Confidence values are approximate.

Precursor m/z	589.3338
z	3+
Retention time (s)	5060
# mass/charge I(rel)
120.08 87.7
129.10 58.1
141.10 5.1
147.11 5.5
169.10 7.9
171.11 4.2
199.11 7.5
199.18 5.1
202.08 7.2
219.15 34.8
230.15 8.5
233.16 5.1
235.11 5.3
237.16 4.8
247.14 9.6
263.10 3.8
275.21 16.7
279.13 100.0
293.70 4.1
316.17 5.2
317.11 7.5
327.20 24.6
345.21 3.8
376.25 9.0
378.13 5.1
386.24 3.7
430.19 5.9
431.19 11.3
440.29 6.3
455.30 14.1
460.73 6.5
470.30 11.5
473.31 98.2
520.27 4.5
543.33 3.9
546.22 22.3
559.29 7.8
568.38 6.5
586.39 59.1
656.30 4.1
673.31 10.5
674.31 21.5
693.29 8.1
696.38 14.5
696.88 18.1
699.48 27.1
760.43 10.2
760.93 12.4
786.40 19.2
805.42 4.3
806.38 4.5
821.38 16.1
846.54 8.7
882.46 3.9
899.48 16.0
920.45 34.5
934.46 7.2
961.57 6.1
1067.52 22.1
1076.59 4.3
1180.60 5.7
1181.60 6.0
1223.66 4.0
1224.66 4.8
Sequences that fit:
#1 FVKPAFDDFILPTKK | confident
PTMs: none
Chemical formula: C87H132N18O21
Calculated mass: 1764.9814 Da
Error: -1.1 ppm
Explained intensity: 73%
Bond coverage: 12 of 14
Source protein: Uridine kinase-like protein 4 (UKL4, O65583)
Residues: 207-221
Organism: Arabidopsis thaliana
Measured neutral mass: 1764.980 Da
Order not fixed by the main ion series: F1-V2, P4-A5
Ion assignments:
473.31	y4+
120.08	immonium F
586.39	y5+
129.10	y1-H2O+
219.15	a2+
920.45	b8+
699.48	y6+
327.20	internal-PTK
546.22	internal-PAFDD
1067.52	b9+
696.88	y12++ iso1
275.21	y2+
696.38	y12++
455.30	y4-H2O+
760.93	y13++ iso1
431.19	internal-PAFD
760.43	y13++
247.14	b2+
376.25	y3+
846.54	y7+
230.15	internal-TK
693.29	internal-PAFDDF
169.10	internal-PA
199.11	internal-PT
460.73	b8++
568.38	y5-H2O+
440.29	internal-LPTK
961.57	y8+
1181.60	b10+ iso1
1180.60	b10+
147.11	y1+
235.11	internal-FD-CO
316.17	internal-PAF
378.13	internal-FDD
141.10	internal-PA-CO
237.16	y4++
1224.66	y10+ iso1
805.42	b7+
1076.59	y9+
171.11	internal-PT-CO
293.70	y5++
1223.66	y10+
543.33	b5+
263.10	internal-FD

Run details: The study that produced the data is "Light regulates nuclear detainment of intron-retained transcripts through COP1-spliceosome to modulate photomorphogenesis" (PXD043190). The sample comes from Arabidopsis thaliana. Experimental condition: genotype: DCS3 overexpression (HA tag); treatment: immunoprecipitation bait DCS3 (HA tag). Protease: trypsin. Which instrument and fragmentation? Orbitrap Fusion and HCD.